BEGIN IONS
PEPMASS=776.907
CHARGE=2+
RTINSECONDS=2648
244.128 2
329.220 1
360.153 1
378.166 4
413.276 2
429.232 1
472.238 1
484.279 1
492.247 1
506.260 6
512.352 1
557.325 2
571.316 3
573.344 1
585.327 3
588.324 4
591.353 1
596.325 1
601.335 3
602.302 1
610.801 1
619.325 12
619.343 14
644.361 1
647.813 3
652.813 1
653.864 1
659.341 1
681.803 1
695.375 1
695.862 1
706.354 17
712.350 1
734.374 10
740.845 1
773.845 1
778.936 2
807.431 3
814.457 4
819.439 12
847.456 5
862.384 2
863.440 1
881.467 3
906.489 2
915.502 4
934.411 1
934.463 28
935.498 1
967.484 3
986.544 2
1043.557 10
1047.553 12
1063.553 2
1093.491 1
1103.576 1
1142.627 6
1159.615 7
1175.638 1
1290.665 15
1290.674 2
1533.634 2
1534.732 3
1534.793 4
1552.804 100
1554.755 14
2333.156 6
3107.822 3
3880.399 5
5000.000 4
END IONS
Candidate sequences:
1) YVDKIDISPYSPR (confidence 99%)
Mods: none; Calculated mass: 1551.7933 Da; Explained intensity: 66%; Protein: Serine/threonine-protein kinase RIO1 (EDS130_LOCUS14216, A0A813XAW5); Residues: 56-68; Precursor neutral mass: 1551.799 Da; Order not fixed by the main ion series: P9-R13
Peak assignments: 619.325 = y_5 | 706.354 = y_6 +S | 819.439 = y_7 +I | 934.463 = y_8 +D | 1047.553 = y_9 +I | 1175.638 = y_10 +K | 588.324 = y_10^2 | 1290.665 = y_11 +D | 695.375 = y_12^2 +V | 378.166 = b_3 +YVD | 506.260 = b_4 +K | 619.343 = b_5 +I | 734.374 = b_6 +D | 847.456 = b_7 +I | 602.302 = y_5-17 | 360.153 = b_3-18 | 601.335 = b_5-18 | 591.353 = a_5 | 1552.804 = parent | 429.232 = internal IDIS | 472.238 = internal DKID

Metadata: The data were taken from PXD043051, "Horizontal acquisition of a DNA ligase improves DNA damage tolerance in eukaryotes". The sample originates from Adineta vaga. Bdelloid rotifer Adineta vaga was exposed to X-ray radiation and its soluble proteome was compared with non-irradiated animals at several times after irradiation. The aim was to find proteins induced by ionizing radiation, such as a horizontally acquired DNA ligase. Recorded for this sample: material: whole animal soluble protein extract. Digested with trypsin. MS used: timsTOF Pro.